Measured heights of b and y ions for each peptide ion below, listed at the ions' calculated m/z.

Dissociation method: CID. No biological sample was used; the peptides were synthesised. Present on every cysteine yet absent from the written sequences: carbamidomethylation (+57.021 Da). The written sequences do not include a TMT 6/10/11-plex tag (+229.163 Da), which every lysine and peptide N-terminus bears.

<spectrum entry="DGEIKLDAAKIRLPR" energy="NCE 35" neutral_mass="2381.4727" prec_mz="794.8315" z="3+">
<masses>272.17 345.20 385.26 501.31 531.26 557.85 577.39 615.36 634.90 644.35 686.40 691.45 865.03 870.07 921.57 926.62 991.14 999.62 1001.60 1019.65 1056.16 1082.74 1104.69 1114.69 1153.77 1229.71</masses>
<heights>20 30 40 20 50 20 1000 210 30 10 10 20 40 20 20 100 30 80 30 210 60 50 200 180 70 370</heights>
<assignment>"y2" "b1" "y3" "b5^2+" "b3" "b6^2+" "y8^2+" "b7^2+" "y9^2+" "b4" "b9^2+" "y10^2+" "b10^2+" "y11^2+" "b11^2+" "y12^2+" "y13^2+" "b12^2+" "b5" "y14^2+" "b13^2+" "y7" "b14^2+" "b6" "y8" "b7"</assignment>
</spectrum>

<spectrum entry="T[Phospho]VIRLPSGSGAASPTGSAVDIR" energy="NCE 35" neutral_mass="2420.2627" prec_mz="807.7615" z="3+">
<masses>288.20 390.22 403.23 411.18 446.76 458.25 501.76 502.30 510.25 538.81 567.32 572.80 573.34 601.31 610.83 623.34 639.34 660.37 673.34 674.86 710.38 717.39 753.90 765.38 779.44 818.44 821.92 881.46 892.52 899.97 915.49 924.97 956.52 960.49 989.57 1002.52 1006.05 1010.03 1067.54 1073.56 1076.61 1124.08 1133.63 1144.60 1201.62 1288.65 1345.67 1419.76 1529.76 1642.84</masses>
<heights>490 70 20 40 20 30 20 30 20 10 10 50 40 20 30 50 40 40 20 100 150 80 130 70 90 30 20 30 50 110 290 10 110 40 10 130 230 160 1000 70 60 50 60 10 20 10 10 20 30 20</heights>
<assignment>"y2" "b4^2+" "y3" "b1" "b5^2+" "y9^2+" "y10^2+" "y4" "b2" "b7^2+" "b8^2+" "y12^2+" "y5" "y13^2+" "b9^2+" "b3" "b10^2+" "y6" "y15^2+" "b11^2+" "b12^2+" "y7" "b13^2+" "y17^2+" "b4" "y8" "y18^2+" "b16^2+" "b5" "y19^2+" "y9" "b17^2+" "y20^2+" "b18^2+" "b6" "y10" "y21^2+" "b19^2+" "b20^2+" "y11" "b7" "b21^2+" "b8" "y12" "y13" "y14" "y15" "b12" "y17" "y18"</assignment>
</spectrum>

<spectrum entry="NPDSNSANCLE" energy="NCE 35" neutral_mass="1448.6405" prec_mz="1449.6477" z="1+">
<masses>441.27 556.29 606.26 643.32 757.37 844.40 915.44 1029.48 1106.44 1189.51 1302.59</masses>
<heights>20 700 20 90 280 280 240 370 1000 490 970</heights>
<assignment>"b2" "b3" "y5" "b4" "b5" "b6" "b7" "b8" "y10" "b9" "b10"</assignment>
</spectrum>

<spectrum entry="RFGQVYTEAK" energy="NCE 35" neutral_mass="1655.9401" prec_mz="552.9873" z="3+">
<masses>193.64 295.68 339.21 359.71 376.28 386.27 409.25 420.74 447.31 470.27 490.78 533.34 534.30 541.30 562.81 576.36 590.36 605.82 641.34 677.40 718.42 817.49 840.47 939.53 980.55 1081.60 1210.64 1281.68</masses>
<heights>26 39 13 276 487 39 329 26 1000 26 513 237 105 553 13 631 66 592 276 790 92 184 276 39 79 26 26 13</heights>
<assignment>"b1^2+" "b3^2+" "y4^2+" "b4^2+" "y1" "b1" "b5^2+" "y5^2+" "y2" "y6^2+" "b6^2+" "b2" "y7^2+" "b7^2+" "y8^2+" "y3" "b3" "b8^2+" "b9^2+" "y4" "b4" "b5" "y5" "y6" "b6" "b7" "b8" "b9"</assignment>
</spectrum>

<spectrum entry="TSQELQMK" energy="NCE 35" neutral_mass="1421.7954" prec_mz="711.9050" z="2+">
<masses>331.22 374.73 376.28 418.25 439.25 507.32 546.31 635.37 675.35 748.46 788.44 877.50 916.49 1005.56 1047.53 1092.59</masses>
<heights>370 30 940 110 40 510 260 560 1000 750 430 350 760 360 530 810</heights>
<assignment>"b1" "y4^2+" "y1" "b2" "y5^2+" "y2" "b3" "y3" "b4" "y4" "b5" "y5" "b6" "y6" "b7" "y7"</assignment>
</spectrum>

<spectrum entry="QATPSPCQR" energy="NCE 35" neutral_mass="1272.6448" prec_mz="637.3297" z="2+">
<masses>303.18 358.23 423.20 429.27 458.72 463.21 530.31 560.26 627.37 647.29 714.40 744.35 811.45 845.39 916.43 971.48 1099.54</masses>
<heights>40 550 10 480 30 30 810 180 20 50 640 1000 10 370 650 110 170</heights>
<assignment>"y2" "b1" "y7^2+" "b2" "y8^2+" "y3" "b3" "y4" "b4" "y5" "b5" "y6" "b6" "y7" "y8" "b7" "b8"</assignment>
</spectrum>

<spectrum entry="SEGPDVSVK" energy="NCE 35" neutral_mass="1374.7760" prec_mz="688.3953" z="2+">
<masses>317.20 376.28 446.24 475.34 503.27 562.38 600.32 661.44 715.35 776.47 814.41 873.52 901.45 930.55 1000.51 1059.59</masses>
<heights>110 280 360 120 140 280 10 950 1000 30 160 170 120 460 140 100</heights>
<assignment>"b1" "y1" "b2" "y2" "b3" "y3" "b4" "y4" "b5" "y5" "b6" "y6" "b7" "y7" "b8" "y8"</assignment>
</spectrum>